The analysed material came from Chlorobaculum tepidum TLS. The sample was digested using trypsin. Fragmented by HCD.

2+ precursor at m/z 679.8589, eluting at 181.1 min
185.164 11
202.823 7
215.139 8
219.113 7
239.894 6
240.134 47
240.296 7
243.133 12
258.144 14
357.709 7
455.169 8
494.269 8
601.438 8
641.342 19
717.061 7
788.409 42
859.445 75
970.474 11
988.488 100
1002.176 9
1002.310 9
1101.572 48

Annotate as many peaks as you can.
internal IE-CO at 215.139, internal AF at 219.113, b3-H2O at 240.134, internal IE at 243.133, b3 at 258.144, y4 at 494.269, y5 at 641.342, y6 at 788.409, y7 at 859.445, y8-H2O at 970.474, y8 at 988.488, y9 at 1101.572

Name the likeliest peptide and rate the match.
ASVIEAFFTFAR (prob. 0.99)